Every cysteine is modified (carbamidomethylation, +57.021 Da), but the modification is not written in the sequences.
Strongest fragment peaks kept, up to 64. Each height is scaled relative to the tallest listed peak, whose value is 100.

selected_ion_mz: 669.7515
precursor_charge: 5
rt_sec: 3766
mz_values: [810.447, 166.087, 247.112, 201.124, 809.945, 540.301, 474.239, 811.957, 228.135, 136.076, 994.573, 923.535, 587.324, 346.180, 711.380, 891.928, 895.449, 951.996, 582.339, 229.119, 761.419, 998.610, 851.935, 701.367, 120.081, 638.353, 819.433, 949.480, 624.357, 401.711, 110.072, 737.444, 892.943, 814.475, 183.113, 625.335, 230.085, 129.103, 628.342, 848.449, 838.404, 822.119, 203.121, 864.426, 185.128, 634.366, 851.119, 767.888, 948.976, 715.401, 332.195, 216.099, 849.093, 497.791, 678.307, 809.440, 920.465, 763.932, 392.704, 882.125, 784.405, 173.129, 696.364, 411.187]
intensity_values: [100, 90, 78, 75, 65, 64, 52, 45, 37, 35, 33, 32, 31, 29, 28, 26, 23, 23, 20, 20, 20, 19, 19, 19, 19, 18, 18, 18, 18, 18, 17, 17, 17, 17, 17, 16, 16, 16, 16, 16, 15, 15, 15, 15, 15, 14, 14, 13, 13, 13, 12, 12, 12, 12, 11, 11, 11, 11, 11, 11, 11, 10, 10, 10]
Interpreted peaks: 110.072 immonium H; 129.103 y1-H2O; 183.113 b2-CH4SO; 185.128 internal IA; 201.124 y2-NH3; 216.099 internal NT; 228.135 internal VQ; 229.119 internal VE; 247.112 b2; 332.195 y3; 346.180 b3; 411.187 internal PPSE; 474.239 b4; 497.791 y9²⁺; 540.301 y15³⁺; 582.339 y5; 587.324 b5; 701.367 b6; 711.380 y6; 761.419 y14²⁺; 809.945 y15²⁺; 810.447 y7; 819.433 y23³⁺; 848.449 y24³⁺; 882.125 y25³⁺; 923.535 y8; 994.573 y9
Candidates:
1) VM[+15.9949]VQINTSGEESKHGLPPSETIAIVEHINAK (prob. 99%)
PTMs: oxidation on M2
Molecular formula: C144H238N40O49S
Theoretical neutral mass: 3343.7082 Da
Explained intensity: 55%
From protein: Pyridoxal phosphate homeostasis protein (PLPBP, O94903)
Location: 141-171
Protein's organism: Homo sapiens
Neutral mass: 3343.721 Da
Residues whose order the peaks leave open: V1-M2, G9-L16, P18-I22, H27-I28, N29-K31

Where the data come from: Sampled organism(s): Homo sapiens. Conditions of this sample: extract: whole proteome; method: triplex SILAC (light/medium/heavy), basic reversed-phase fractionation, Q Exactive; silac mix: light DMSO, medium lenalidomide 1 uM, heavy lenalidomide 10 uM; fraction: 12. Proteolysis was carried out with trypsin. Note that fragmentation was by HCD.